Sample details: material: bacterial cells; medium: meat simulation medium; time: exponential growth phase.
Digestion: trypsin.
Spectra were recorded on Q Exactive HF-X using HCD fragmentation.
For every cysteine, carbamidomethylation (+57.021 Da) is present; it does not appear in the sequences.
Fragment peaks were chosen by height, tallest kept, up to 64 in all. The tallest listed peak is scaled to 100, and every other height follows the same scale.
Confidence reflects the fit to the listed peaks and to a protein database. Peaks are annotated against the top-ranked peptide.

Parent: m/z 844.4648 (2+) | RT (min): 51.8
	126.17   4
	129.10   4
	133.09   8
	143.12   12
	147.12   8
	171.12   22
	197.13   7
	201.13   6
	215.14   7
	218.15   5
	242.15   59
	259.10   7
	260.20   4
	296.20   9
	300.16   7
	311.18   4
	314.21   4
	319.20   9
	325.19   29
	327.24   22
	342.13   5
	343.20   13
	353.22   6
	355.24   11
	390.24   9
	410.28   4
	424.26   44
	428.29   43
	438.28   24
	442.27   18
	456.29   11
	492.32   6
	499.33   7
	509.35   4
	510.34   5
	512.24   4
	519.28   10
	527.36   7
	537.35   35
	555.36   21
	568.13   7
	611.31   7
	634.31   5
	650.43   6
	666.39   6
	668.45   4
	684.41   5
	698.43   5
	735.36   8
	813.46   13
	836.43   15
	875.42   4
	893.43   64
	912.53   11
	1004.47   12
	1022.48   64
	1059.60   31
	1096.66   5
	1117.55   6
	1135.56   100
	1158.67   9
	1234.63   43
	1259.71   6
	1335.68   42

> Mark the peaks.
y1 = 147.12 | y2 = 260.20 | y4 = 428.29 | y5 = 499.33 | y7 = 698.43 | y8 = 813.46 | y9 = 912.53 | y10 = 1059.60 | y11 = 1158.67 | y12 = 1259.71 | b2 = 171.12 | b3 = 300.16 | y1-18 = 129.10 | y3-17 = 314.21 | y4-18 = 410.28 | b5-18 = 512.24 | b6-18 = 611.31 | a2 = 143.12

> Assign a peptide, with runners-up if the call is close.
#1 GIEETVFVDQAAPAIK | 99%

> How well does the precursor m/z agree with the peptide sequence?
Computed m/z 844.4487, giving +19.1 ppm error.